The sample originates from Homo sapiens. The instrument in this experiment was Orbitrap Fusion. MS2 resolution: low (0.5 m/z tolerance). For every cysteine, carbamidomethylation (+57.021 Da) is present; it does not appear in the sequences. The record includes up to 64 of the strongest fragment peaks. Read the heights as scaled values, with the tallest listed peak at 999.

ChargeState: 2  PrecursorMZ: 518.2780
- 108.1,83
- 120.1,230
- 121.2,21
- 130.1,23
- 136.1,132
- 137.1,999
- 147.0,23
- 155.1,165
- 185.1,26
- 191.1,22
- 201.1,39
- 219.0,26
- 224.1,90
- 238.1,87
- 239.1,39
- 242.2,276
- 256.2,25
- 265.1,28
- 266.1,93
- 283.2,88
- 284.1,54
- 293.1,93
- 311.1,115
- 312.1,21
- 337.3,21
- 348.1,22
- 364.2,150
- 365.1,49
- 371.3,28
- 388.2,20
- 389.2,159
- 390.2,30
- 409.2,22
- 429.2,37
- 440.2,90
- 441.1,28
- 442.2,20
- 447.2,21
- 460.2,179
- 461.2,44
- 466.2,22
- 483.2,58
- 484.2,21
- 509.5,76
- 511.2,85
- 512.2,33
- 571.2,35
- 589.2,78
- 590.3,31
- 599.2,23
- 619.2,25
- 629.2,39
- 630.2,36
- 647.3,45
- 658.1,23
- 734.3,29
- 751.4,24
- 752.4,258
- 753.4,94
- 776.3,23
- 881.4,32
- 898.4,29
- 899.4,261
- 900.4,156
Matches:
1. K[Label:13C(6)15N(2)]FYEAFSK[Label:13C(6)15N(2)] (99%)
Mods: a heavy SILAC label on K1 and a heavy SILAC label on K8; Error: +0.6 ppm; Measured neutral mass: 1034.541 Da
Fragment assignments: 120.1: imm. F; 136.1: imm. Y; 137.1: y1-H2O; 155.1: y1; 224.1: y2-H2O; 242.2: y2; 256.2: a2; 266.1: b2-H2O; 284.1: b2; 371.3: y3-H2O; 389.2: y3; 390.2: y3 13C; 429.2: b3-H2O; 447.2: b3; 460.2: y4; 461.2: y4 13C; 571.2: y5-H2O; 589.2: y5; 590.3: y5 13C; 629.2: b5-H2O; 647.3: b5; 734.3: y6-H2O; 752.4: y6; 753.4: y6 13C; 776.3: b6-H2O; 899.4: y7; 900.4: y7 13C